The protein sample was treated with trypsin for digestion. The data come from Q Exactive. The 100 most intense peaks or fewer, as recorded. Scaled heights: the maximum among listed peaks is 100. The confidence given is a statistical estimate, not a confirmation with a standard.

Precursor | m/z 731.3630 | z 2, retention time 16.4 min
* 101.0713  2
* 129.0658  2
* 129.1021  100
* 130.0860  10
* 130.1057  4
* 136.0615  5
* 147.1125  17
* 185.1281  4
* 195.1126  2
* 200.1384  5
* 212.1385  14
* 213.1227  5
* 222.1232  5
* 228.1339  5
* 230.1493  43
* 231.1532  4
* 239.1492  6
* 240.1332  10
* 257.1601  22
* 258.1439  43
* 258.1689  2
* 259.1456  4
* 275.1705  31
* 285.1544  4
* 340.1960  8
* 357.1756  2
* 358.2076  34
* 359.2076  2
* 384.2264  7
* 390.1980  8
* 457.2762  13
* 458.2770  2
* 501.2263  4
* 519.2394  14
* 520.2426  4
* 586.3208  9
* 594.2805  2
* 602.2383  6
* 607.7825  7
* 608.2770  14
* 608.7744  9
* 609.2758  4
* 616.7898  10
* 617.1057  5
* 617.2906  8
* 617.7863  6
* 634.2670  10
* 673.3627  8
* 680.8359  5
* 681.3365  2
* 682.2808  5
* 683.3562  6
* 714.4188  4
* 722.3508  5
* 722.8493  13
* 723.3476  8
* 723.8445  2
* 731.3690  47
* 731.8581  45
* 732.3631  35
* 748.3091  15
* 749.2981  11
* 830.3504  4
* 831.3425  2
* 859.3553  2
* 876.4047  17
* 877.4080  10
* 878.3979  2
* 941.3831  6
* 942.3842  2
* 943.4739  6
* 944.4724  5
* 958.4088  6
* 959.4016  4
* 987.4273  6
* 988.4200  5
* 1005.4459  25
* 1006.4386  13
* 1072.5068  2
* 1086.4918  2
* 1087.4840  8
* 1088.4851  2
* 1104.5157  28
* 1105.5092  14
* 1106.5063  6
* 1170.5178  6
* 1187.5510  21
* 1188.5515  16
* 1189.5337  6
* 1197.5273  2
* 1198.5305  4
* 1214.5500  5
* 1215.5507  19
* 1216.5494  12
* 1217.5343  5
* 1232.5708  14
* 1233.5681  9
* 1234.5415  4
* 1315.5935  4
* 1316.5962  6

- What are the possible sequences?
  1) TKQVEKNDEDQK | 99%

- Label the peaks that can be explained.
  [(101.0713, "imm(Q)"), (129.1021, "y1-H2O"), (130.0860, "y1-NH3"), (130.1057, "y1-H2O iso1"), (147.1125, "y1"), (200.1384, "int(QV-CO)"), (212.1385, "b2-H2O"), (213.1227, "b2-NH3"), (228.1339, "int(QV)"), (230.1493, "b2"), (231.1532, "b2 iso1"), (257.1601, "y2-H2O"), (258.1439, "y2-NH3"), (259.1456, "y2-NH3 iso1"), (275.1705, "y2"), (340.1960, "b3-H2O"), (357.1756, "int(QVE)"), (358.2076, "b3"), (359.2076, "b3 iso1"), (390.1980, "y3"), (457.2762, "b4"), (458.2770, "b4 iso1"), (501.2263, "y4-H2O"), (519.2394, "y4"), (520.2426, "y4 iso1"), (586.3208, "b5"), (594.2805, "b10^2+"), (607.7825, "y10-H2O^2+"), (608.2770, "y10-NH3^2+"), (608.7744, "y10-NH3^2+ iso1"), (609.2758, "y10-NH3^2+ iso2"), (616.7898, "y10^2+"), (617.2906, "y10^2+ iso1"), (634.2670, "y5"), (680.8359, "y11^2+"), (681.3365, "y11^2+ iso1"), (714.4188, "b6"), (722.3508, "p-H2O^2+"), (722.8493, "p-NH3^2+"), (723.3476, "p-NH3^2+ iso1"), (723.8445, "p-NH3^2+ iso2"), (748.3091, "y6"), (876.4047, "y7"), (877.4080, "y7 iso1"), (943.4739, "b8"), (944.4724, "b8 iso1"), (987.4273, "y8-H2O"), (1005.4459, "y8"), (1087.4840, "y9-NH3"), (1088.4851, "y9-NH3 iso1"), (1104.5157, "y9"), (1170.5178, "b10-NH3"), (1187.5510, "b10"), (1188.5515, "b10 iso1"), (1215.5507, "y10-NH3"), (1216.5494, "y10-NH3 iso1"), (1232.5708, "y10"), (1233.5681, "y10 iso1")]